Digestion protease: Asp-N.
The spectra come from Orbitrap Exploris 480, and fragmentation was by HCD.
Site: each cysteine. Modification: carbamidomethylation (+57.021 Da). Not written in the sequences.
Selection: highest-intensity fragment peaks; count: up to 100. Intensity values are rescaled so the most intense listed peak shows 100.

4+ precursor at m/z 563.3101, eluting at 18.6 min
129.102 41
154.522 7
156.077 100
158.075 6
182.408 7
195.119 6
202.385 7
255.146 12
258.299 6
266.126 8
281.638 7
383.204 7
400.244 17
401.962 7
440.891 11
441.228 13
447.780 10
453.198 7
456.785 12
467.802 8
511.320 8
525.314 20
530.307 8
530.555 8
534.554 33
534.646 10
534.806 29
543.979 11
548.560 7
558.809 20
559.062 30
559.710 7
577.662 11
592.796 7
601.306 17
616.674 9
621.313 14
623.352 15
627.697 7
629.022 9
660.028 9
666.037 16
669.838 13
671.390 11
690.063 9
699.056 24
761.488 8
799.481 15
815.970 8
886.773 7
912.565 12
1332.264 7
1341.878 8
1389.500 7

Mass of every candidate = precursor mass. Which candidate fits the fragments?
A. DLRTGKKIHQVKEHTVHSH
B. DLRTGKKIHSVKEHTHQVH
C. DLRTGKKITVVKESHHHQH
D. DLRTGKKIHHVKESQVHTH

DLRTGKKIHSVKEHTHQVH, choice B.

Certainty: very high
Labelled peaks: 156.077 is y1 +H, 255.146 is y2 +V, 383.204 is y3 +Q, 621.313 is y5 +TH, 601.306 is y10^2, 669.838 is y11^2 +H, 534.554 is y18^4, 671.390 is b6, 799.481 is b7 +K, 400.244 is b7^2, 912.565 is b8 +I, 456.785 is b8^2, 525.314 is b9^2 +H, 543.979 is b14^3, 577.662 is b15^3 +T, 623.352 is b16^3 +H, 666.037 is b17^3 +Q, 699.056 is b18^3 +V, 592.796 is y10-NH3^2, 447.780 is b8-H2O^2, 558.809 is parent-H2O^4, 266.126 is int(HQ), 534.806 is y18^4 13C, 559.062 is parent-H2O^4 13C